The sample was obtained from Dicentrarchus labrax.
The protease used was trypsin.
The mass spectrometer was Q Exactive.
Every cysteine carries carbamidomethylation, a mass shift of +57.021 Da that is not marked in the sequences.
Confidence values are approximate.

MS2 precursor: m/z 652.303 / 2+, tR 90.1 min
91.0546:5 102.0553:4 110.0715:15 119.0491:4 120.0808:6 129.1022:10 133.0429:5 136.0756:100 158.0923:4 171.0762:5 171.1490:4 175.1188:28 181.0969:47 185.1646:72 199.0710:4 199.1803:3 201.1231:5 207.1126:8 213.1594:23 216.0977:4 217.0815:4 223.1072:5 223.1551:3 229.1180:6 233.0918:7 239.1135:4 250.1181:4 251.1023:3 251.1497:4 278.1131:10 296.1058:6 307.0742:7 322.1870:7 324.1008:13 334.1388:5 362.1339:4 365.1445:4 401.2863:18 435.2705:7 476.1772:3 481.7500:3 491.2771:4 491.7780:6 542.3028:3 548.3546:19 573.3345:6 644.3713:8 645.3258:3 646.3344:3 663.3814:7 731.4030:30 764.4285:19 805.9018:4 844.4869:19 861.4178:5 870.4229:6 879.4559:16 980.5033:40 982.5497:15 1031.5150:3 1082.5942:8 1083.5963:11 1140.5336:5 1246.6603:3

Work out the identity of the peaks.
- y1, 175.12
- y2, 322.19
- y3, 435.27
- y4, 548.35
- y5, 663.38
- y6, 764.43
- y7, 879.46
- y8, 980.50
- y9, 1140.53
- b2, 324.10
- y1-NH3, 158.09
- y8-H2O^2, 481.75
- a2, 296.11
- imm(F), 120.08
- imm(C(cam)), 133.04
- imm(Y), 136.08

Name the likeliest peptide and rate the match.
{"YCTDTDLLFR": "99%"}
Another precursor seems to contribute: IVESYNYTHLSAGDLLR (3+), giving b2 213.16, y3 401.29, y5 573.33, y6 644.37, y7 731.40, y8 844.49, y10 1082.59